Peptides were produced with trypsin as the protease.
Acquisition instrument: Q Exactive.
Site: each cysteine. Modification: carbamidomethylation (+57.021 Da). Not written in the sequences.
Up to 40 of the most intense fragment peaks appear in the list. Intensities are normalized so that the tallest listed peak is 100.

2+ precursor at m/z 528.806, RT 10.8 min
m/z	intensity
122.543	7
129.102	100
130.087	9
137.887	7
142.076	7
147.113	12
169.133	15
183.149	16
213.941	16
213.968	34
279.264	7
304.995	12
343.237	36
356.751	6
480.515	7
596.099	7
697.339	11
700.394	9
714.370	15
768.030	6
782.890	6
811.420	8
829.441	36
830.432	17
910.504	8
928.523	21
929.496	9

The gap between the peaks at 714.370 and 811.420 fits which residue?
Taking the difference yields 97.050, in agreement with proline (P), residue mass 97.053.

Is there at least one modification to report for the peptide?
Nope.

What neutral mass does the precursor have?
Using (m/z − 1.00728) × 2, the mass is 1055.597 Da.

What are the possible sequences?
KVEATGQPVK (99%)

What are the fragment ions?
y1-H2O at 129.102, y8 at 829.441, y3 at 343.237, y9 at 928.523, b7 at 714.370, y1 at 147.113, b7-NH3 at 697.339, y7 at 700.394, y1-NH3 at 130.087, b8 at 811.420, b9 at 910.504

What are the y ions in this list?
y1, y3, y7, y8 and y9.

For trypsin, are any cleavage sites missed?
1 in total, after K1.

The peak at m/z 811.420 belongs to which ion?
m/z 811.420 is due to b8, that is, the first 8 residues (KVEATGQP), charge 1+.

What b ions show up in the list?
b7, b8 and b9.